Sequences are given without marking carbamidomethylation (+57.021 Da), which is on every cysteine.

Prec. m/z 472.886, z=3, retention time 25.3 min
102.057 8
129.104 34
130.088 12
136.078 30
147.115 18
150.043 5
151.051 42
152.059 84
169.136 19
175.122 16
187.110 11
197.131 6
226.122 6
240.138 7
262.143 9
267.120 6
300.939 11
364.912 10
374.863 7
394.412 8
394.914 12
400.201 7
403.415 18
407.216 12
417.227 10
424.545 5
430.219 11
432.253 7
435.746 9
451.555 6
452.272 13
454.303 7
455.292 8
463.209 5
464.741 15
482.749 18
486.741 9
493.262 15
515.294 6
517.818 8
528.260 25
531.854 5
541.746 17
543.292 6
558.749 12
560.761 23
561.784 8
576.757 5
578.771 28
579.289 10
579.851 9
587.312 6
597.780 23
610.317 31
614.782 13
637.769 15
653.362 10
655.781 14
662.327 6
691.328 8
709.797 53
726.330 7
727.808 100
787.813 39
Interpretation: RNEQYM(ox)M(ox)GLDK
Certainty: highly likely, 90%
Alternative assignments: none
Mods: oxidation on M6 and oxidation on M7
Chemical formula: C57H93N17O21S2
Matched intensity: 19%
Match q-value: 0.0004
Protein match: DUF1129 domain-containing protein (MX635_09080, A0AAW8R9U6)
Precursor neutral mass: 1415.636 Da
Stretches of unproven order: R1-E3, G8-L9
Annotated peaks: 102.057 = Imm-E | 129.104 = y1-H2O | 130.088 = y1-NH3 | 136.078 = Imm-Y | 147.115 = y1 | 262.143 = y2 | 400.201 = b3 | 432.253 = y4 | 451.555 = parent-CH4SO^3+ | 515.294 = y5-CH4SO | 528.260 = b4 | 579.289 = y5 | 662.327 = y6-CH4SO | 691.328 = b5 | 726.330 = y6

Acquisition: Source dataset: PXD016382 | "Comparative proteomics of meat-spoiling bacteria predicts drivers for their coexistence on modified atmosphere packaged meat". The sample: material: bacterial cells; medium: meat simulation medium; time: exponential growth phase. The proteins had been digested by trypsin. Acquisition: HCD on Q Exactive HF-X.